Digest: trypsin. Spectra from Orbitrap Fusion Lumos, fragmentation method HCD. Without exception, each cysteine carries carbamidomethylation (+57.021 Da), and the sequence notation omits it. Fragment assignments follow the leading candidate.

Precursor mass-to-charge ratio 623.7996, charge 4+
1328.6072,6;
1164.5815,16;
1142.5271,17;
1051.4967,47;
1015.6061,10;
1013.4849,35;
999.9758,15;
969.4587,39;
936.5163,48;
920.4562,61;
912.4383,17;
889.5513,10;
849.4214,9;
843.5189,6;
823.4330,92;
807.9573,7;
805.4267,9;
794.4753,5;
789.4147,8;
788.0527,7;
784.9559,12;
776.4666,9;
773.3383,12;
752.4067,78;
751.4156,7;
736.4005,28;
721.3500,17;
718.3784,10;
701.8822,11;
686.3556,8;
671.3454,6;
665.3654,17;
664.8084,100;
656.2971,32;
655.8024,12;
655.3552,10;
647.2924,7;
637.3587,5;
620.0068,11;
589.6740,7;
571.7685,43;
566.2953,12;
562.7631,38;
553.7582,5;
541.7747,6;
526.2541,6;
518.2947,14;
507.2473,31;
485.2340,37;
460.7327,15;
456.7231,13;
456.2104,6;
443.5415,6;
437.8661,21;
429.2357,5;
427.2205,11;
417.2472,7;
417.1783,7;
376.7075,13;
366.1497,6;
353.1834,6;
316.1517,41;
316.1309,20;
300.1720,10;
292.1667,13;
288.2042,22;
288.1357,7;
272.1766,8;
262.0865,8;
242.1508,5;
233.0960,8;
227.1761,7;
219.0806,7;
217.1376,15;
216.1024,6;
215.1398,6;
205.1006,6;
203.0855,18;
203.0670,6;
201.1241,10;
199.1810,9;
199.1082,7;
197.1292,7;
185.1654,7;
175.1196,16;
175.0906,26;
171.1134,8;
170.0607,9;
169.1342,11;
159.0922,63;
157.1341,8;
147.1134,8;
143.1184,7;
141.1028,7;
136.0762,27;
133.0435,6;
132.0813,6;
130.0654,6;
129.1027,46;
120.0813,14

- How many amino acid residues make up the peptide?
  20 amino acid residues.

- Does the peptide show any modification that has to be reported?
  No reportable modification.

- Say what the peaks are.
  133.0435 Imm-C(cam) | 136.0762 Imm-Y | 159.0922 Imm-W | 171.1134 int. PT-CO | 175.0906 a(2) | 175.1196 y(1) | 197.1292 int. TL-H2O | 199.1082 int. PT | 203.0855 b(2) | 215.1398 int. TL | 262.0865 int. TC | 272.1766 int. LW-CO | 288.1357 int. WE-CO | 288.2042 y(2) | 292.1667 int. YK | 300.1720 int. LW | 316.1309 int. WE | 366.1497 b(3) | 376.7075 y(6)(2+) | 417.1783 int. WET | 417.2472 y(3) | 427.2205 int. PTLD | 443.5415 y(10)(3+) | 456.7231 y(7)(2+) | 460.7327 b(8)(2+) | 507.2473 y(8)(2+) | 518.2947 y(4) | 526.2541 b(9)(2+) | 562.7631 y(9)-H2O(2+) | 571.7685 y(9)(2+) | 655.3552 y(5) | 655.8024 y(10)-H2O(2+) | 656.2971 y(10)-NH3(2+) | 664.8084 y(10)(2+) | 671.3454 int. PTLDML | 721.3500 y(11)(2+) | 752.4067 y(6) | 805.4267 b(7) | 912.4383 y(7) | 920.4562 b(8) | 999.9758 y(16)(2+) | 1013.4849 y(8) | 1051.4967 b(9) | 1142.5271 y(9) | 1164.5815 b(10) | 1328.6072 y(10)

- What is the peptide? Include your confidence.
  MAYKPTLDMLWETCPHTELR (firm, 99%)

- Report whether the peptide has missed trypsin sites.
  No site was missed.

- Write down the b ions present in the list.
  b2, b3, b7, b8, b9 and b10.

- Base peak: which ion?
  That peak, m/z 664.8084, is y(10)(2+): the last 10 residues (WETCPHTELR), charge 2+.